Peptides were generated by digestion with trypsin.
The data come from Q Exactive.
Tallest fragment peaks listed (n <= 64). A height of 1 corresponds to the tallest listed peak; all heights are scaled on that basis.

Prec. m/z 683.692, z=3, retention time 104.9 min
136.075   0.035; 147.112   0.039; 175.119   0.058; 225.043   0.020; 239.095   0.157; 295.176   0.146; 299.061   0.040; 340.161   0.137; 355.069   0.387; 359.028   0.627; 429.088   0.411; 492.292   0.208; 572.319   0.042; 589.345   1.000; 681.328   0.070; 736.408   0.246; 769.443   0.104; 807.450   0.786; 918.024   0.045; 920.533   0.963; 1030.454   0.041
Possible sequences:
1. SDFPNQINNVLAFPGLFR [90%]
Modifications: none
Theoretical neutral mass: 2048.0480 Da
Cleavages seen: 7 of 17
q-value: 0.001
Peaks accounted for:
136.075   0.035 [?]; 147.112   0.039 [?]; 175.119   0.058 [y1]; 225.043   0.020 [?]; 239.095   0.157 [?]; 295.176   0.146 [y5++]; 299.061   0.040 [?]; 340.161   0.137 [internal PNQ]; 355.069   0.387 [?]; 359.028   0.627 [?]; 429.088   0.411 [?]; 492.292   0.208 [y4]; 572.319   0.042 [y5-NH3]; 589.345   1.000 [y5]; 681.328   0.070 [internal PNQINN]; 736.408   0.246 [y6]; 769.443   0.104 [?]; 807.450   0.786 [y7]; 918.024   0.045 [?]; 920.533   0.963 [y8]; 1030.454   0.041 [b9]